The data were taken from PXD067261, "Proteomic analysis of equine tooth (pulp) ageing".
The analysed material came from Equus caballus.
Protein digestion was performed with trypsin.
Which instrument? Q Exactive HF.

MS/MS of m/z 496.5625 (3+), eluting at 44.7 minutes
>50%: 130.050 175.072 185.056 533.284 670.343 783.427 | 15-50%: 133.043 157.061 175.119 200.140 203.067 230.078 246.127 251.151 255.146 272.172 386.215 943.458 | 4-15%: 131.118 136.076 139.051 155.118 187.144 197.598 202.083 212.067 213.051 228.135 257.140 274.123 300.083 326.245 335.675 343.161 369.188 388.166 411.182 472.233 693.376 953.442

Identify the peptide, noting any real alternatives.
DSDNLC(cam)LHFNPR
Assignment confidence: very high
Runners-up: none in contention

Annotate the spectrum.
133.043 immonium C(cam); 175.072 a_2; 175.119 y_1; 185.056 b_2-H2O; 200.140 internal-NL-CO; 202.083 internal-DN-CO; 203.067 b_2; 228.135 internal-NL; 230.078 internal-DN; 246.127 internal-LC(cam)-CO; 251.151 internal-LH; 255.146 y_2-NH3; 272.172 y_2; 274.123 internal-LC(cam); 300.083 b_3-H2O; 335.675 y_5++; 343.161 internal-DNL; 369.188 y_3-NH3; 386.215 y_3; 388.166 internal-NLC(cam); 411.182 internal-C(cam)LH; 472.233 y_7++; 533.284 y_4; 670.343 y_5; 783.427 y_6; 943.458 y_7

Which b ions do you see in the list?
b2.

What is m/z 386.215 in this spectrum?
The peak at m/z 386.215 belongs to y_3, i.e. the last 3 residues (NPR), charge 1+.

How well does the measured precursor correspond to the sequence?
The m/z should be 496.5614 in theory, so the error is +2.3 ppm.